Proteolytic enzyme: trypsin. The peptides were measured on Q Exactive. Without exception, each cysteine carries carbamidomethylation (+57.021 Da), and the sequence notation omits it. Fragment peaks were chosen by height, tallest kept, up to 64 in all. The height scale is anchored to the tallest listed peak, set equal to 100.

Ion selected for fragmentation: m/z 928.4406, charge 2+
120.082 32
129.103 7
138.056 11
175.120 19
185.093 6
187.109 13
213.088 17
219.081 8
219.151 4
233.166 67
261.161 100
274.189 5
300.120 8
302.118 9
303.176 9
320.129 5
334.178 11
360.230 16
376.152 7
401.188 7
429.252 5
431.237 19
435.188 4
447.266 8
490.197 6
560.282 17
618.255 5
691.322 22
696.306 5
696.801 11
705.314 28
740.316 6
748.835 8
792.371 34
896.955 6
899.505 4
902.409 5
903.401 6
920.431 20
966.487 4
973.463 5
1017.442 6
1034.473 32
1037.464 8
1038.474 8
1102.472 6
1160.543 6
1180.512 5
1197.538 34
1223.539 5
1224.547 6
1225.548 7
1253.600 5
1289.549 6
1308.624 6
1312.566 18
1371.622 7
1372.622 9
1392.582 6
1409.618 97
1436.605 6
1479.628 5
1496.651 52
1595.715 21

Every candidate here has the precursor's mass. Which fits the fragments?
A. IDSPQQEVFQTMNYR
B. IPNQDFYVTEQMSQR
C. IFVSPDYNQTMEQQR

C, sequence IFVSPDYNQTMEQQR.

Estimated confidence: 99%
Fragment assignments:
| m/z | ion |
|---|---|
| 120.082 | F immonium |
| 175.120 | y_1 |
| 185.093 | SP internal |
| 187.109 | VS internal |
| 213.088 | PD internal |
| 233.166 | a_2 |
| 261.161 | b_2 |
| 300.120 | SPD internal |
| 303.176 | y_2 |
| 334.178 | FVS internal |
| 360.230 | b_3 |
| 376.152 | PDY internal |
| 429.252 | b_4-H2O |
| 431.237 | y_3 |
| 447.266 | b_4 |
| 490.197 | PDYN internal |
| 560.282 | y_4 |
| 618.255 | PDYNQ internal |
| 691.322 | y_5 |
| 696.306 | y_11-H2O++ |
| 696.801 | y_11-NH3++ |
| 705.314 | y_11++ |
| 740.316 | y_12-NH3++ |
| 748.835 | y_12++ |
| 792.371 | y_6 |
| 903.401 | y_7-NH3 |
| 920.431 | y_7 |
| 1017.442 | y_8-NH3 |
| 1034.473 | y_8 |
| 1180.512 | y_9-NH3 |
| 1197.538 | y_9 |
| 1312.566 | y_10 |
| 1392.582 | y_11-NH3 |
| 1409.618 | y_11 |
| 1479.628 | y_12-NH3 |
| 1496.651 | y_12 |
| 1595.715 | y_13 |